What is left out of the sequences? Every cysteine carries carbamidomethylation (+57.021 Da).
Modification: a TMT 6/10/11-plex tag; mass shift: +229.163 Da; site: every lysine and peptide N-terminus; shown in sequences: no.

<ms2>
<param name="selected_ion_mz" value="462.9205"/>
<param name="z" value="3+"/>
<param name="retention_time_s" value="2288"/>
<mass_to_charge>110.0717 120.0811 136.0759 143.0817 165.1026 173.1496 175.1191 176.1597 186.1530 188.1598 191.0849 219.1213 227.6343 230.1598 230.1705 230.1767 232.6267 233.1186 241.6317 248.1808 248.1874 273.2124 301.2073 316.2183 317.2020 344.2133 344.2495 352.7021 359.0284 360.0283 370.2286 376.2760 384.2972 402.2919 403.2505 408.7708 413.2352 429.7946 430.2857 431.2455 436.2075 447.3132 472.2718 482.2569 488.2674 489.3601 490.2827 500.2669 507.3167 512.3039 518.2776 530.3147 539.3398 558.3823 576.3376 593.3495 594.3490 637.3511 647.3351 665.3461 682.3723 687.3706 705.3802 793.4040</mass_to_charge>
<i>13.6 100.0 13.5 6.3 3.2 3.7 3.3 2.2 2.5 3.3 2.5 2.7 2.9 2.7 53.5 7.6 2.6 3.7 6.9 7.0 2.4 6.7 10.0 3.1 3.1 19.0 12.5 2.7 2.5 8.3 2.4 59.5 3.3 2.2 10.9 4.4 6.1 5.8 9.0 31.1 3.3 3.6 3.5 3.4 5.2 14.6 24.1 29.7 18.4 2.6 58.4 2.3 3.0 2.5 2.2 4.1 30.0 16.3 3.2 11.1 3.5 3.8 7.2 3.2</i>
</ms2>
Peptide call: NSSFQSMK [secure]
Mods: only the fixed ones | Calculated mass: 1385.7379 Da | Matched intensity: 69% | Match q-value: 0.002 | Protein match: Sulfotransferase 2A1 (SULT2A1, Q06520) | Protein's organism: Homo sapiens | Measured neutral mass: 1385.740 Da | Residues the ladder does not order: none
Assignments: 120.08 immonium F, 376.28 y(1), 518.28 b(3), 230.17 whole tag, 431.25 b(2), 594.35 y(3), 500.27 b(3)-H2O, 490.28 a(3), 344.21 b(1), 507.32 y(2), 637.35 a(4), 665.35 b(4), 403.25 a(2), 705.38 y(4)-NH3, 413.24 b(2)-H2O, 793.40 b(5), 647.34 b(4)-H2O, 316.22 a(1), 352.70 y(4)-H2O²⁺, 576.34 y(3)-H2O

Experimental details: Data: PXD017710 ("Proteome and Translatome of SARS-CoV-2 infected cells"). The sample analysed here came from Homo sapiens. Sample details: run type: fraction series; material: cells; fraction: 6. Proteins were subjected to digestion with trypsin. Spectra from Q Exactive HF, fragmentation method HCD.